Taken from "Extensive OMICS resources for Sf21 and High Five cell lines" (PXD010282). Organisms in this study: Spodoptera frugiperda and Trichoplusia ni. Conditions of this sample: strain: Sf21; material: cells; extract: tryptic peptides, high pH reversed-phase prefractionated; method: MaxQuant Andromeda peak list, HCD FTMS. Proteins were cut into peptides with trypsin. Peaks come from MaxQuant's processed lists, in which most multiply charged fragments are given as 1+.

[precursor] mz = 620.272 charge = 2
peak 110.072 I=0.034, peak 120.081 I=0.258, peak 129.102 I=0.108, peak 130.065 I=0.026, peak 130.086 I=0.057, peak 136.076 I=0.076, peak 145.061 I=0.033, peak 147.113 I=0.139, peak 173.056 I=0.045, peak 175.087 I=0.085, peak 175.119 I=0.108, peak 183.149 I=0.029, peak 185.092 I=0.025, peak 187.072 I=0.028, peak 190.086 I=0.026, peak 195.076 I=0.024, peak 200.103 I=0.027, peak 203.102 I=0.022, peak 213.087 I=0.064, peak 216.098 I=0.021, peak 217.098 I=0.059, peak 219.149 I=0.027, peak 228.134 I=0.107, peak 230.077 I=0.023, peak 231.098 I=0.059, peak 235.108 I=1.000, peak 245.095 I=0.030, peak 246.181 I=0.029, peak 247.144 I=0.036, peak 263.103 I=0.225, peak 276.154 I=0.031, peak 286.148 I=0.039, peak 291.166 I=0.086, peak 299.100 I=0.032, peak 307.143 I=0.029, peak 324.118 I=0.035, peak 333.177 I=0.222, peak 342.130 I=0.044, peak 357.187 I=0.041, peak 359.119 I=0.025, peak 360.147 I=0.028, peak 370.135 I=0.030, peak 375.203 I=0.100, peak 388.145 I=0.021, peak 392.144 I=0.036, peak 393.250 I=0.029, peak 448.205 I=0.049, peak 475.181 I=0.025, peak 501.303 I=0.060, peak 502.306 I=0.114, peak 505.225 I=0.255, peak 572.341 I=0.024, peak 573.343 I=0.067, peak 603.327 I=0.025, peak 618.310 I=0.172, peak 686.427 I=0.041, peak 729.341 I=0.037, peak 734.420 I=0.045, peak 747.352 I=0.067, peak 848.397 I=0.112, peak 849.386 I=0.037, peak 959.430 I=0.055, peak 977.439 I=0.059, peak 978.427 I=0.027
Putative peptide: DFETEIGDGEK
Conf.: near certain, 99%
Other contenders: none close
Chemical formula: C52H78N12O23
Bonds covered: 9 of 10
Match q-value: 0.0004
Fragment ions:
m/z 120.081: imm(F)
m/z 129.102: y1-H2O
m/z 130.086: y1-NH3
m/z 145.061: int GD-CO
m/z 147.113: y1
m/z 173.056: int GD
m/z 187.072: int GE
m/z 203.102: int ET-CO
m/z 213.087: int ET-H2O
m/z 230.077: int GDG
m/z 231.098: int ET
m/z 235.108: a2
m/z 245.095: b2-H2O
m/z 263.103: b2
m/z 276.154: y2
m/z 333.177: y3
m/z 359.119: int GDGE
m/z 392.144: b3
m/z 448.205: y4
m/z 475.181: b4-H2O
m/z 505.225: y5
m/z 618.310: y6
m/z 729.341: y7-H2O
m/z 747.352: y7
m/z 848.397: y8
m/z 959.430: y9-H2O
m/z 977.439: y9